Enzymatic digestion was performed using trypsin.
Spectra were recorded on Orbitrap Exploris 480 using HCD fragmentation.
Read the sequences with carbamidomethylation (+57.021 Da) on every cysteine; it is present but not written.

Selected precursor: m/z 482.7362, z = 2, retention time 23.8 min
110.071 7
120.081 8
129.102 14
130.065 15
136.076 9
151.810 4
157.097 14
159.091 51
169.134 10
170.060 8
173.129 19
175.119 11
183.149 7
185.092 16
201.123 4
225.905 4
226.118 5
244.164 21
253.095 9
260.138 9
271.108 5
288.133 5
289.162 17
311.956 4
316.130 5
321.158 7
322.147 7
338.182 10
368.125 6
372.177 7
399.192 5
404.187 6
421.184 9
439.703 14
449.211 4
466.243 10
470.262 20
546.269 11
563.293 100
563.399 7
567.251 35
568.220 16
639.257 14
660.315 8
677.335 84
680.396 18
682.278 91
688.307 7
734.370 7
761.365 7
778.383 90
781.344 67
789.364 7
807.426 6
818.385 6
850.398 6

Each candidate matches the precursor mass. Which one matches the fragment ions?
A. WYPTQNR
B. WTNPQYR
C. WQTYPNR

B = WTNPQYR. In terms of matched b and y ions, the counts are 3 for A, 7 for B and 3 for C.

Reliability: 0.99
Assignments: imm. Y 136.076 | imm. W 159.091 | y1 175.119 | internal PQ 226.118 | a2 260.138 | b2 288.133 | y2-NH3 321.158 | y2 338.182 | y3-NH3 449.211 | y3 466.243 | y4-NH3 546.269 | y4 563.293 | y5-NH3 660.315 | y5 677.335 | y6-NH3 761.365 | y6 778.383